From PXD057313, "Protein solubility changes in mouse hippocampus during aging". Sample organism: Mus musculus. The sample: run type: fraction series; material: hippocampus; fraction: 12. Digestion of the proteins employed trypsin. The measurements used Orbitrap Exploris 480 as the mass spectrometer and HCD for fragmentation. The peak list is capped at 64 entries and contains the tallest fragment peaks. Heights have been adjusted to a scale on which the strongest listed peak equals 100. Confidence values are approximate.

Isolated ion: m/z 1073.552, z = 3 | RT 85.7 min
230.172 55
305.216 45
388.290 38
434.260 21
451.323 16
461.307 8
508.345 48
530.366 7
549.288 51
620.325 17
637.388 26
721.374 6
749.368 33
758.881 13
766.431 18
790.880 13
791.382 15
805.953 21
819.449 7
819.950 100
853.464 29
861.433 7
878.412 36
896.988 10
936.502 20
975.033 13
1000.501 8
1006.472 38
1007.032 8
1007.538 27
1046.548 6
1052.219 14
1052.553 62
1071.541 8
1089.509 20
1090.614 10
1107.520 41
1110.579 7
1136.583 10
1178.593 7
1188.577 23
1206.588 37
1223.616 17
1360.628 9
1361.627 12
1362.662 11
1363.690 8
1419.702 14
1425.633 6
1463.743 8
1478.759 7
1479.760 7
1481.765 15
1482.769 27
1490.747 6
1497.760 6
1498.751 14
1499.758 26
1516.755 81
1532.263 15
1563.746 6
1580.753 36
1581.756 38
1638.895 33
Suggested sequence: [TMTpro]-EDAEEQTVK[TMTpro]PGPEEAM[Oxidation]SEEGK[TMTpro] (prob. 99%)
Modified residues: a TMTpro tag on the N-terminus, a TMTpro tag on K9, oxidation on M16 and a TMTpro tag on K21
Molecular formula: C117[13C]21H223N27[15N]6O51S
Calculated mass: 3217.6118 Da
Share of listed intensity explained: 70%
Backbone bonds with an ion: 17 of 20
Organism: Mus musculus
Stretches of unproven order: P10-G11, P12-E14
Assignments: 819.950 is b9++ | 1516.755 is y12-CH4SO | 549.288 is b2 | 508.345 is y2 | 305.216 is cleaved tag | 1107.520 is b7 | 1581.756 is y12 iso1 | 1006.472 is b6 | 1206.588 is b8 | 1580.753 is y12 | 878.412 is b5 | 749.368 is b4 | 1638.895 is b9 | 853.464 is y5 | 1007.538 is y7-CH4SO | 637.388 is y3 | 1188.577 is b8-H2O | 434.260 is b1 | 936.502 is b12-H2O++ | 1089.509 is b7-H2O | 766.431 is y4 | 620.325 is b3 | 451.323 is y1 | 791.382 is y12++ iso1 | 1052.219 is prec-CH4SO+++ | 1419.702 is y11-CH4SO | 758.881 is y12-CH4SO++ | 975.033 is y13-CH4SO++ | 790.880 is y12++ | 896.988 is b11++ | 1136.583 is y8-CH4SO | 1071.541 is y7 | 1000.501 is y6 | 1007.032 is y13++ | 1178.593 is a8 | 530.366 is internal K[TMTpro]P | 721.374 is a4